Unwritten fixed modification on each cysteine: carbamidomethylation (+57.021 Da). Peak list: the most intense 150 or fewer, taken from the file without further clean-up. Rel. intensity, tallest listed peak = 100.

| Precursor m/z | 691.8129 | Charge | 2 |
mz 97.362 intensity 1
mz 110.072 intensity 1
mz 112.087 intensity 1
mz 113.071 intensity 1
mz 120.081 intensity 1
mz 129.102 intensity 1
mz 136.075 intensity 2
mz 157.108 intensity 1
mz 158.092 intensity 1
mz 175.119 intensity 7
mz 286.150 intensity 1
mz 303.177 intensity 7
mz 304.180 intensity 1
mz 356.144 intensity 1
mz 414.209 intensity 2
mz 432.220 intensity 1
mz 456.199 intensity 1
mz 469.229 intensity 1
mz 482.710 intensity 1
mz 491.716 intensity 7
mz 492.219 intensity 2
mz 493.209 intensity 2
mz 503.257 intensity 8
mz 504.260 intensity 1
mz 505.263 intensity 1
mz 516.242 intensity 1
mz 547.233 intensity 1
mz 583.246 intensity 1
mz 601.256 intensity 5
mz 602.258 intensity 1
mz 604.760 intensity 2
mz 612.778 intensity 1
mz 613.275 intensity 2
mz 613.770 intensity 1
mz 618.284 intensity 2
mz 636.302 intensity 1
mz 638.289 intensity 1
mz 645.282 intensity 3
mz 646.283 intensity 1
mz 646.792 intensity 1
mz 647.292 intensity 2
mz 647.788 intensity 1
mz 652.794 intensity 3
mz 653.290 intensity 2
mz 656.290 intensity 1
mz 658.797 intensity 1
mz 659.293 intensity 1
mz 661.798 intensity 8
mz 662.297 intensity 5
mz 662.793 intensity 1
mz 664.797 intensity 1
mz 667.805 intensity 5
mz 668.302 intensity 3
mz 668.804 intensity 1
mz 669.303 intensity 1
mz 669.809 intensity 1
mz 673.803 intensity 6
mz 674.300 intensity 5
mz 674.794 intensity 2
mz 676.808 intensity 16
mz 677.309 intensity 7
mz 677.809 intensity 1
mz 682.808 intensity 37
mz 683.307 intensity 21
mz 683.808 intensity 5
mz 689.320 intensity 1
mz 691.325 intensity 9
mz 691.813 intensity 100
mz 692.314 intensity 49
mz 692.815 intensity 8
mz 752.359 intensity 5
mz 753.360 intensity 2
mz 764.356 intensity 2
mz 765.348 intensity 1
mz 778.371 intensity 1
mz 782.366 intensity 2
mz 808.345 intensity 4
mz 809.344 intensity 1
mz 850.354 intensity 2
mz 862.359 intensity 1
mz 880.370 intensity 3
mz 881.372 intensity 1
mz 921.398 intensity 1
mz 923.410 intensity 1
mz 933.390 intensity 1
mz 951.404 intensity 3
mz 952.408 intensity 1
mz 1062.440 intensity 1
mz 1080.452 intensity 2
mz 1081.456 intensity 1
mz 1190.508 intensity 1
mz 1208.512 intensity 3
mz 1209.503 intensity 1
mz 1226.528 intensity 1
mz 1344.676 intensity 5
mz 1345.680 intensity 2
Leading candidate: no confident match
Observed mass: 1381.611 Da

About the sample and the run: Sampled organism(s): Homo sapiens. The sample: strain: MiaPaCa-2; material: cell lysate immunoprecipitate; genotype: Flag-NUPR1 overexpression; treatment: glucose starvation; time: 24 h; extract: anti-Flag immunoprecipitation. The protease used was trypsin. Spectra were recorded on Q Exactive Plus using HCD fragmentation.